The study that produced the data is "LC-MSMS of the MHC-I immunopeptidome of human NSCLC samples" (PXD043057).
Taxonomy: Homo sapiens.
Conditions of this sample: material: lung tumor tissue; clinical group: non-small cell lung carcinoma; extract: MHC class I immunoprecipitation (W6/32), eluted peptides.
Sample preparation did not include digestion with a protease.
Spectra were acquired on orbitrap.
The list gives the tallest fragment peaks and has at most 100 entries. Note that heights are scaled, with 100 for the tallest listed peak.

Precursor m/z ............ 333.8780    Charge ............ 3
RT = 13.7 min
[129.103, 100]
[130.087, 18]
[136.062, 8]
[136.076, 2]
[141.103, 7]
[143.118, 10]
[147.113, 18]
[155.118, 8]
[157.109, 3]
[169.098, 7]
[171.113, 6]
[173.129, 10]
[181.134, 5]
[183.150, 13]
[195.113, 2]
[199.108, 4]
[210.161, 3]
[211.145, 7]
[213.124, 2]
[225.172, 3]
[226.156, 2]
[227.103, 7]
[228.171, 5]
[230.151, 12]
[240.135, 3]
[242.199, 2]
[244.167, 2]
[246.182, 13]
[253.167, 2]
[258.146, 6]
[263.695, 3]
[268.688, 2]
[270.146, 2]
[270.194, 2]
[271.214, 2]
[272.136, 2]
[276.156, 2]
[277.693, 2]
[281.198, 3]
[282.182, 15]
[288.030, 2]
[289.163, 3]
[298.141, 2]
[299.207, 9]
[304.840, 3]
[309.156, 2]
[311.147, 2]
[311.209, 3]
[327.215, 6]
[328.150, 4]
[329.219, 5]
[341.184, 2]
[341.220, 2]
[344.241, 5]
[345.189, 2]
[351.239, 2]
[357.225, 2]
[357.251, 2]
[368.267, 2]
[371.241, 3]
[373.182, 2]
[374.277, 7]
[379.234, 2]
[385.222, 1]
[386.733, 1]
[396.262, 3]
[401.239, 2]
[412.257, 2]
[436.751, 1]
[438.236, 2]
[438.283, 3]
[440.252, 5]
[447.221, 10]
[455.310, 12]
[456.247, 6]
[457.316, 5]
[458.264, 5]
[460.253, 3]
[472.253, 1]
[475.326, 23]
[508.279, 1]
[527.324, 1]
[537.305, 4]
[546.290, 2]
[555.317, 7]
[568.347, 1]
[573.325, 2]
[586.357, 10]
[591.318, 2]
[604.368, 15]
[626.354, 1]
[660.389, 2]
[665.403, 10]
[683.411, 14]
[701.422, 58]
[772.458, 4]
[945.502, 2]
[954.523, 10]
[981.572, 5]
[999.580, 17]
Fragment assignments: y_1-H2O at 129.103, y_1-NH3 at 130.087, b_3-H2O++ at 141.103, y_1 at 147.113, b_2-H2O at 210.161, b_2-NH3 at 211.145, b_2 at 228.171, y_2 at 246.182, a_3 at 271.214, b_3-H2O at 281.198, b_3-NH3 at 282.182, internal APE at 298.141, b_3 at 299.207, internal TKV-H2O at 311.209, internal PET at 328.150, internal TKV at 329.219, y_3-NH3 at 357.251, a_4 at 368.267, y_3 at 374.277, b_4-NH3 at 379.234, y_7++ at 386.733, b_4 at 396.262, internal PETK at 456.247, y_4-H2O at 457.316, internal ETKV at 458.264, y_4 at 475.326, b_5-NH3 at 508.279, internal PETKV at 555.317, y_5-H2O at 586.357, y_5 at 604.368, b_6 at 626.354, y_6-H2O at 683.411, y_6 at 701.422, y_7 at 772.458
Ranking:
  KVAPETKVK (prob. 0.99)
Molecular formula: C45H82N12O13 | Monoisotopic mass: 998.6124 Da | Precursor error: -0.3 ppm | Matched intensity: 58% | Bonds covered: 7 of 8 | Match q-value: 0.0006 | From protein: RING-type E3 ubiquitin-protein ligase PPIL2 (PPIL2, Q13356) | Position in protein: 454-462 | Organism: Homo sapiens | Measured neutral mass: 998.612 Da | Order not shown by the fragments: K1-V2